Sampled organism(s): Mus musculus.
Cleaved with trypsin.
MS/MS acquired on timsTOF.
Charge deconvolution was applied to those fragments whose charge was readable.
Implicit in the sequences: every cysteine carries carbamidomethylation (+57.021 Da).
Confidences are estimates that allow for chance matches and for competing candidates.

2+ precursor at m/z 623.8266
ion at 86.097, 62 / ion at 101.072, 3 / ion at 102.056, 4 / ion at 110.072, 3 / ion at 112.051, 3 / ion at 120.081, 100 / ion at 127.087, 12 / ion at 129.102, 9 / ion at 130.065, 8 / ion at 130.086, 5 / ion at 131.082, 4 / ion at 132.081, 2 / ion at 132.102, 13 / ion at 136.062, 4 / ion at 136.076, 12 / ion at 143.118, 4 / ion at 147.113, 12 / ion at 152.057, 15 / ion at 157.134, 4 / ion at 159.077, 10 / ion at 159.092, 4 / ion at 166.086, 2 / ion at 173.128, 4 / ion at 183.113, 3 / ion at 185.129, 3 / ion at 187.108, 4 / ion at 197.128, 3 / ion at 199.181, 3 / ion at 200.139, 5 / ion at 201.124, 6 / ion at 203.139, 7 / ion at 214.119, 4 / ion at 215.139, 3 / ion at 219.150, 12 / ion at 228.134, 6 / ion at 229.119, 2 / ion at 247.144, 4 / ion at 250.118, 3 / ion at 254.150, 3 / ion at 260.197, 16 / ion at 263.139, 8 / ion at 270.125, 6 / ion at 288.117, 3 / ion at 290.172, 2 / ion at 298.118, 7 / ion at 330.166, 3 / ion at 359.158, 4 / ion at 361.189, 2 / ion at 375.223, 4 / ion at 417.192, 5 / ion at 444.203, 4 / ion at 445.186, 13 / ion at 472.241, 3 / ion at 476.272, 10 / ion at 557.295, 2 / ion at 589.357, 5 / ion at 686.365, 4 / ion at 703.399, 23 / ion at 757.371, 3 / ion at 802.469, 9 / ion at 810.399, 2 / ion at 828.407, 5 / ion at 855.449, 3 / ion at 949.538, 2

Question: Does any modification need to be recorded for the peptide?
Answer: Yes; cyclisation to pyroglutamate on the N-terminus.

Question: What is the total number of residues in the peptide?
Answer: A total of 10 residues.

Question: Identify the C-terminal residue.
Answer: Lysine, i.e. K.

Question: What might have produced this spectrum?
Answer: (-17.03)-QWFVNITDIK
Estimated confidence: firm, 99%
Not ruled out: n/a

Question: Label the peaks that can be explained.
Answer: {"147.11": "y1", "260.20": "y2", "375.22": "y3", "476.27": "y4", "589.36": "y5", "703.40": "y6", "802.47": "y7", "949.54": "y8", "298.12": "b2", "445.19": "b3", "129.10": "y1-H2O", "130.09": "y1-NH3", "270.13": "a2", "417.19": "a3", "197.13": "internal IT-H2O", "200.14": "internal NI-CO", "201.12": "internal DI-CO", "214.12": "internal VN", "215.14": "internal IT", "219.15": "internal FV-CO", "228.13": "internal NI", "229.12": "internal DI", "247.14": "internal FV", "330.17": "internal ITD", "361.19": "internal FVN", "86.10": "Imm-L/I", "101.07": "Imm-Q", "120.08": "Imm-F", "159.09": "Imm-W"}